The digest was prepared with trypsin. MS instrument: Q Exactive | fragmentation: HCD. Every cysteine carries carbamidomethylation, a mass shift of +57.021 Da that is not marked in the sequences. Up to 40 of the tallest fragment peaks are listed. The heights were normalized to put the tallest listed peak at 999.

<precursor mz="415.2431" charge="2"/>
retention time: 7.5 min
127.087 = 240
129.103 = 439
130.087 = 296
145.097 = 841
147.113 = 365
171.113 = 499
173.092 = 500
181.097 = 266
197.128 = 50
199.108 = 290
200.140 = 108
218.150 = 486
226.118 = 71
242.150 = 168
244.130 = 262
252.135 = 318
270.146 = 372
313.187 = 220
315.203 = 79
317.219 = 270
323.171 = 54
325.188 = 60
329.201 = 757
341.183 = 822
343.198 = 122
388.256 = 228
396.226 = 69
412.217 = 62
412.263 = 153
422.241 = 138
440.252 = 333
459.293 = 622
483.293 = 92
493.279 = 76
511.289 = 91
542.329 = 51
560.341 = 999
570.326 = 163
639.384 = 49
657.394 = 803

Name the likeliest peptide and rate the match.
ATPTAAVAK
Conf.: high

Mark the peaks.
147.113 is y1, 218.150 is y2, 317.219 is y3, 388.256 is y4, 459.293 is y5, 560.341 is y6, 657.394 is y7, 329.201 is y7^2, 173.092 is b2, 270.146 is b3, 129.103 is y1-H2O, 130.087 is y1-NH3, 200.140 is y2-H2O, 542.329 is y6-H2O, 639.384 is y7-H2O, 252.135 is b3-H2O, 145.097 is a2, 242.150 is a3, 171.113 is internal-AV, 181.097 is internal-TP-H2O, 199.108 is internal-TP, 226.118 is internal-TAA-H2O, 244.130 is internal-TAA, 313.187 is internal-AAVA, 341.183 is internal-PTAA, 343.198 is internal-TAAV, 440.252 is internal-PTAAV, 511.289 is internal-PTAAVA